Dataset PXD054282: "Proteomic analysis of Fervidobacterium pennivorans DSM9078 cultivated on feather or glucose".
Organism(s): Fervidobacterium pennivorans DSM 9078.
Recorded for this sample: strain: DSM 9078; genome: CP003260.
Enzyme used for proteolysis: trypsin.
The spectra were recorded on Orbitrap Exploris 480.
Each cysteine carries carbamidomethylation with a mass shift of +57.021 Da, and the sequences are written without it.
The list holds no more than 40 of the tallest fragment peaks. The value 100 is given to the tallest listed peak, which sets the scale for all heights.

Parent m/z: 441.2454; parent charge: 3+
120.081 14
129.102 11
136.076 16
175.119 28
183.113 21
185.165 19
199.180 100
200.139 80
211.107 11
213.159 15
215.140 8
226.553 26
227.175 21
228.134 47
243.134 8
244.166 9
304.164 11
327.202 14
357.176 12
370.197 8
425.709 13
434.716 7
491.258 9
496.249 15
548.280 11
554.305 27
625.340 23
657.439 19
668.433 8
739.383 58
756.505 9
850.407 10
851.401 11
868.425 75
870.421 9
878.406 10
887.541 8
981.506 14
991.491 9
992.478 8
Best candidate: LLNLENALHER
ID confidence: 0.99
Modifications: none
Elemental formula: C57H96N18O18
Precursor mass error: -0.5 ppm
Backbone bonds with an ion: 8 of 10
From protein: ATPase with chaperone activity, ATP-binding subunit (Ferpe_0424, H9UAM1)
Location: 506-516
Organism: Fervidobacterium pennivorans
Precursor neutral mass: 1320.714 Da
Residues the ladder does not order: L8-H9
Interpreted peaks:
120.081 14 ?
129.102 11 ?
136.076 16 ?
175.119 28 y1
183.113 21 ?
185.165 19 ?
199.180 100 a2
200.139 80 LN-CO internal
211.107 11 ?
213.159 15 ?
215.140 8 LE-CO internal
226.553 26 ?
227.175 21 b2
228.134 47 LN internal
243.134 8 LE internal
244.166 9 ?
304.164 11 y2
327.202 14 ?
357.176 12 NLE internal
370.197 8 y6++
425.709 13 y7-H2O++
434.716 7 y7++
491.258 9 y8++
496.249 15 ?
548.280 11 y9++
554.305 27 y4
625.340 23 y5
657.439 19 ?
668.433 8 ?
739.383 58 y6
756.505 9 ?
850.407 10 y7-H2O
851.401 11 y7-NH3
868.425 75 y7
870.421 9 ?
878.406 10 ?
887.541 8 ?
981.506 14 y8
991.491 9 ?
992.478 8 ?